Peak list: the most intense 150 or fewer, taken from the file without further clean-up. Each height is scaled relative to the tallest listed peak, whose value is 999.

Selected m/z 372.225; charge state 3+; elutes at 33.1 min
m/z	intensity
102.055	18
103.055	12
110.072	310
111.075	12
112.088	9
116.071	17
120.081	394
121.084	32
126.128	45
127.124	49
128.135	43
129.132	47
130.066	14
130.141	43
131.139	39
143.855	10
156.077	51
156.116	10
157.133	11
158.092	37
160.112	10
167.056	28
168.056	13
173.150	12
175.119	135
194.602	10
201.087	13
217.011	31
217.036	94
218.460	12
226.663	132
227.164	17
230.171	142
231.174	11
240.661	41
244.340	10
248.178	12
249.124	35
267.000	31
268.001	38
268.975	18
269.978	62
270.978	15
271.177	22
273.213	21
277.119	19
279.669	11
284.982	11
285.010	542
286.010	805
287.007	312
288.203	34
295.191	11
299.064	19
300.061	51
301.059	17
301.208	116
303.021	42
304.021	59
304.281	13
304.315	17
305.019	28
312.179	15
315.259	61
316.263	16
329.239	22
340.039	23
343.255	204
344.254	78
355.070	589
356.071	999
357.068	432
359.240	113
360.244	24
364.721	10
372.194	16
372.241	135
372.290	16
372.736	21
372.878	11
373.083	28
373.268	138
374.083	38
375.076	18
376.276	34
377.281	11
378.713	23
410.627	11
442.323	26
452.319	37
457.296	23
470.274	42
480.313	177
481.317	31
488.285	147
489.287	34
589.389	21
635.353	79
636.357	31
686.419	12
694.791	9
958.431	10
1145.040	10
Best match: [TMT6plex]-LHFEALR
Certainty: 0.99
Other possibilities: none found
Modifications: a TMT 6/10/11-plex tag on the N-terminus; Formula: C49[13C]4H84N13[15N]O12; Theoretical neutral mass: 1113.6498 Da; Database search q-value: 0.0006; Protein match: Deoxyguanosine kinase (Dguok, D3ZDE4); Protein positions: 293-299; Order not fixed by the main ion series: none
Explained peaks: 102.055 is E immonium | 110.072 is H immonium | 111.075 is H immonium isotope | 112.088 is R-NH3 immonium | 120.081 is F immonium | 121.084 is F immonium isotope | 126.128 is reporter ion | 127.124 is reporter ion | 128.135 is reporter ion | 129.132 is reporter ion | 130.141 is reporter ion | 131.139 is reporter ion | 158.092 is y1-NH3 | 175.119 is y1 | 230.171 is whole tag | 231.174 is whole tag isotope | 240.661 is b2++ | 271.177 is y2-NH3 | 288.203 is y2 | 315.259 is a1 | 316.263 is a1 isotope | 343.255 is b1 | 359.240 is y3 | 360.244 is y3 isotope | 378.713 is b4++ | 452.319 is a2 | 470.274 is y4-H2O | 480.313 is b2 | 481.317 is b2 isotope | 488.285 is y4 | 489.287 is y4 isotope | 635.353 is y5 | 636.357 is y5 isotope

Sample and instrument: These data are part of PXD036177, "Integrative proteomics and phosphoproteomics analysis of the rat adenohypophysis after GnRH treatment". The material is from Rattus norvegicus. Sample conditions: material: adenohypophysis; multiplexed conditions: negative control and GnRH (gonadorelin) treated. Cleaved with trypsin. Acquisition: HCD on Q Exactive HF.